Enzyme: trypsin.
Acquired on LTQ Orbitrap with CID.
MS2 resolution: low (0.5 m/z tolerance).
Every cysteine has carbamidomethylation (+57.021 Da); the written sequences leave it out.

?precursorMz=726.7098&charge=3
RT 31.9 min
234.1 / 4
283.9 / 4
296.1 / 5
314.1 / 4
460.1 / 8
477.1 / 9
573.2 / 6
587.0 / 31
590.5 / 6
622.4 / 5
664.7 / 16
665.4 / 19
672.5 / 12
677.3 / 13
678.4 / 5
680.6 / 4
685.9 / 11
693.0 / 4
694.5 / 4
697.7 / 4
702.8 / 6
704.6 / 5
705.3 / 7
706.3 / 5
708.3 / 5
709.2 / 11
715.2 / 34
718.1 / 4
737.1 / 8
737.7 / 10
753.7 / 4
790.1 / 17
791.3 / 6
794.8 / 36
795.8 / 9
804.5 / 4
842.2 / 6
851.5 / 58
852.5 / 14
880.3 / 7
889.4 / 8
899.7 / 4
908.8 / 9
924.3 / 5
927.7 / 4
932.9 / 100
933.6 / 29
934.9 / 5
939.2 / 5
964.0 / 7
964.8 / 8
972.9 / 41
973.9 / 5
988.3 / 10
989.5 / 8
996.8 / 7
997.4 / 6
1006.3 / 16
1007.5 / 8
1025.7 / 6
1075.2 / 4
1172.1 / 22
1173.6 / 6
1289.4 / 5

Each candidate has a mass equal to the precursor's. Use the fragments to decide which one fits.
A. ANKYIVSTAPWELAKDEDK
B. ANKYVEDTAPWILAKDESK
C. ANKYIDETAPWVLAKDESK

Answer: C (ANKYIDETAPWVLAKDESK). For the b and y ions, the match counts are 11 for A, 13 for B and 24 for C.

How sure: 99%
Fragment ions:
234.1 y2+
314.1 b3+
477.1 b4+
573.2 b5-NH3+
587.0 y10++
665.4 y17+++
672.5 y12++ or b18-NH3+++
677.3 y6+
678.4 y6+ isotope
685.9 b12-H2O++
705.3 b6+
737.7 y13++
790.1 y7+
791.3 y7+ isotope
794.8 y14++
851.5 y15++
889.4 y8+
908.8 b16++
932.9 y16++
972.9 b17++
1006.3 b9+
1289.4 b11+